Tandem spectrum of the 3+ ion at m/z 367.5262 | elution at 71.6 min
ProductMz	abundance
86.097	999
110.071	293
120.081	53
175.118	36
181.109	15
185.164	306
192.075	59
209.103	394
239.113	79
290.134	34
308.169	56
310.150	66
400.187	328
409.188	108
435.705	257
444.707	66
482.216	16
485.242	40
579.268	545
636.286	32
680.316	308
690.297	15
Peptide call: LVAHTPC(cam)FR - 99%
Monoisotopic mass: 1099.5597 Da | Error: -2.6 ppm | Share of listed intensity explained: 97% | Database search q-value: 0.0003 | From protein: Serine--tRNA ligase (serS, Q88FT2) | Residues: 256-264 | Organism: Pseudomonas putida
What each peak is: 175.118 -> y1; 482.216 -> y3; 579.268 -> y4; 290.134 -> y4^2; 680.316 -> y5; 409.188 -> y6^2; 444.707 -> y7^2; 400.187 -> y6-H2O^2; 435.705 -> y7-H2O^2; 485.242 -> y8-H2O^2; 185.164 -> a2; 181.109 -> int(AH-CO); 209.103 -> int(AH); 239.113 -> int(HT); 308.169 -> int(VAH); 310.150 -> int(AHT); 86.097 -> imm(L/I); 110.071 -> imm(H); 120.081 -> imm(F)

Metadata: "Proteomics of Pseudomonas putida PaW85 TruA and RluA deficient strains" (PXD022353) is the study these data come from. Species sampled: Pseudomonas putida KT2440. Experimental condition: strain: PaW85 (KT2440 isogenic); material: whole cells; genotype: rluA deletion; medium: M9 glucose + casamino acids; time: mid-log phase. Proteins were subjected to digestion with trypsin. Instrument | LTQ Orbitrap XL.